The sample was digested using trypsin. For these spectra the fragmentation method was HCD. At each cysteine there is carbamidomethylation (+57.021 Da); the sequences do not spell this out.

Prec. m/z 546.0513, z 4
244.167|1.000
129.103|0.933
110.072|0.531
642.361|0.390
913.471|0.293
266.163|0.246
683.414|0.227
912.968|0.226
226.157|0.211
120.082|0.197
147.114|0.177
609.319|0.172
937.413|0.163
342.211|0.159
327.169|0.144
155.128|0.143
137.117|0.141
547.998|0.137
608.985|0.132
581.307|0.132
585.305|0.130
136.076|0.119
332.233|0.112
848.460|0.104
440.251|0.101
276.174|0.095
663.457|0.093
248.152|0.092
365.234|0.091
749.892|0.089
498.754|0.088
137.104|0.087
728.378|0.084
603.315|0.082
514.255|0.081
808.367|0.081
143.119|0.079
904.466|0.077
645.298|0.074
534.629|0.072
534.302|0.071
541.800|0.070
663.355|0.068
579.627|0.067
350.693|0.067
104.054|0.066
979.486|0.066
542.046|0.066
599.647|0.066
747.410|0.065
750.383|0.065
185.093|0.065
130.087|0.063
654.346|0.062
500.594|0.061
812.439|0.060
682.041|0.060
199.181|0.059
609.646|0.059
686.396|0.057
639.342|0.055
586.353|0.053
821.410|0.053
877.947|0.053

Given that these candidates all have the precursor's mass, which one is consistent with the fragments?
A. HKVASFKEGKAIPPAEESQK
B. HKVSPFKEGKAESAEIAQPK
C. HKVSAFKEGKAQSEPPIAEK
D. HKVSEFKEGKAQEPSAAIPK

D = HKVSEFKEGKAQEPSAAIPK. Matching the b and y ions to the spectrum gives 5 for A, 6 for B, 5 for C and 17 for D.

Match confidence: 0.99
Labelled peaks: 110.072 is immonium H; 120.082 is immonium F; 129.103 is y1-H2O; 130.087 is y1-NH3; 147.114 is y1; 185.093 is int(PS); 226.157 is y2-H2O; 244.167 is y2; 248.152 is b2-H2O; 266.163 is b2; 276.174 is int(FK); 327.169 is int(PSAA); 342.211 is y7 2+; 365.234 is b3; 440.251 is int(PSAAI); 534.302 is y15 3+; 541.800 is prec-NH3 4+; 542.046 is prec-NH3 4+ isotope; 581.307 is b5; 585.305 is b16 3+; 586.353 is y6; 608.985 is b17 3+; 609.319 is b17 3+ isotope; 639.342 is y18 3+; 654.346 is y13-H2O 2+; 663.355 is y13 2+; 682.041 is y19 3+; 683.414 is y7; 728.378 is b6; 749.892 is b13 2+; 904.466 is b17-NH3 2+; 912.968 is b17 2+; 913.471 is b17 2+ isotope